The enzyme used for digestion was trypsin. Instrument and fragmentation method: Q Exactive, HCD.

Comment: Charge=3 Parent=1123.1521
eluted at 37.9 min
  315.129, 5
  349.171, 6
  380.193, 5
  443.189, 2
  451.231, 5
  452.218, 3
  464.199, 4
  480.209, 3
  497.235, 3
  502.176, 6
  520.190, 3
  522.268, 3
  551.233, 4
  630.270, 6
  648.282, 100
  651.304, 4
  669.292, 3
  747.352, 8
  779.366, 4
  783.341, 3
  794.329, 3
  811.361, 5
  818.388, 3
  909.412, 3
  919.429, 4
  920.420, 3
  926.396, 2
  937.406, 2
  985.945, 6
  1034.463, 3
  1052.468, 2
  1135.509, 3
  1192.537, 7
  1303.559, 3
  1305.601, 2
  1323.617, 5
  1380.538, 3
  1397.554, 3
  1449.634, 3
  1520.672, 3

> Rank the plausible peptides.
NAEQN[+0.9840]GPVDGQGDNPGPQAAEQGTDTAVPSDSDK (confidence 0.90)

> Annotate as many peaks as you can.
349.17	y3 +SDK
464.20	y4 +D
551.23	y5 +S
648.28	y6 +P
747.35	y7 +V
818.39	y8 +A
919.43	y9 +T
1034.46	y10 +D
1135.51	y11 +T
1192.54	y12 +G
1449.63	y14 +EQ
1520.67	y15 +A
985.95	y20++
315.13	b3 +NAE
443.19	b4 +Q
811.36	b8
1397.55	b14
630.27	y6-H2O
1303.56	y13-NH3
794.33	b8-NH3
1380.54	b14-NH3
380.19	internal-PGPQ
451.23	internal-PGPQA
497.24	internal-PVDGQ
502.18	internal-PSDSD
522.27	internal-PGPQAA

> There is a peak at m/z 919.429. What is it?
The signal at m/z 919.429 is annotated y9: the last 9 residues (TAVPSDSDK), charge 1+.

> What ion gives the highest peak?
The ion y6 accounts for m/z 648.282: the last 6 residues (PSDSDK), charge 1+.

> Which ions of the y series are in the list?
y3, y4, y5, y6, y7, y8, y9, y10, y11, y12, y14, y15 and y20.